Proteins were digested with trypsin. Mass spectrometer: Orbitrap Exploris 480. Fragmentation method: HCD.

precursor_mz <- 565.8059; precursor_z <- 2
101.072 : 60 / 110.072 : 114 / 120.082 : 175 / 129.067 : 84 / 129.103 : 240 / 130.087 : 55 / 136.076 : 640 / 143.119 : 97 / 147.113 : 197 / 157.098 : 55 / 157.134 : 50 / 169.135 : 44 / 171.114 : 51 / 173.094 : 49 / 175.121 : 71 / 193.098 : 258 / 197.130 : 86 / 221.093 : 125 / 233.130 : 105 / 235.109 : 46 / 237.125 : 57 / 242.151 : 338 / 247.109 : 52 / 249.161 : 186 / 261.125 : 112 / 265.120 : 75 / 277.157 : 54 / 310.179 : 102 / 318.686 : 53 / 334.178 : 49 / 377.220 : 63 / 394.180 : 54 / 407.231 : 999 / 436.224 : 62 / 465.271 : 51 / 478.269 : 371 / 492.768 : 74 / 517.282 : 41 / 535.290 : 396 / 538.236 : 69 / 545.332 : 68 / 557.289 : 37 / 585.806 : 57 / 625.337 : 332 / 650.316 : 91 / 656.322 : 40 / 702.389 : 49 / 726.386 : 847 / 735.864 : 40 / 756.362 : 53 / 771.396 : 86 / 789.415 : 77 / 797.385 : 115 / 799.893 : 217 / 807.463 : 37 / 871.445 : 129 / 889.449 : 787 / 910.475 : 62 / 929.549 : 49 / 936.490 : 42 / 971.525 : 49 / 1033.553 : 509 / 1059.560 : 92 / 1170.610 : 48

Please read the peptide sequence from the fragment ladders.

From precursor m/z 565.8059 and charge 2+, the neutral mass comes to 1129.597 Da.

Reading from the C-terminal end, the y series starts at water plus a proton (19.018):
y1 147.113: +128.095 = K
y2 310.179: +163.066 = Y
y3 407.231: +97.052 = P
y4 478.269: +71.038 = A
y5 625.337: +147.068 = F
y6 726.386: +101.049 = T
y7 889.449: +163.063 = Y
y9 1059.560: +170.111 = tentatively A + V, or G + L/I, order unknown
Remaining mass between the last y ion and MH+: 71.04 = A

b ladder from the N-terminus, baseline proton = 1.007:
b ion 129.067: +128.060 = tentatively Q, or A + G, order unknown
b ion 242.151: +113.084 = L/I

Between the cleavages of b 129.067 and y 1059.560, by the precursor mass: 57.02 = G

The peptide comes out as AGLYTFAPYK, calculated mass 1129.581 Da. These steps cannot tell L from I.

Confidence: fairly confident, 90%
Identified fragments: a2 = 101.07, imm F = 120.08, b2 = 129.07, y1-H2O = 129.10, y1-NH3 = 130.09, imm Y = 136.08, GL-CO internal = 143.12, y1 = 147.11, GL internal = 171.11, PY-CO internal = 233.13, YT-CO internal = 237.13, b3 = 242.15, YT-H2O internal = 247.11, LY-CO internal = 249.16, PY internal = 261.13, YT internal = 265.12, LY internal = 277.16, y2 = 310.18, y3 = 407.23, y7-H2O++ = 436.22, y4 = 478.27, y8-H2O++ = 492.77, precursor-NH3++ = 557.29, y5 = 625.34, y6 = 726.39, y7-H2O = 871.45, y7 = 889.45, y9 = 1059.56
Likely co-fragmented peptide: GYLFDPGYAK (2+, m/z 565.78): b2 = 221.09, b3 = 334.18, y5 = 535.29, y6 = 650.32, y7 = 797.39, y8 = 910.48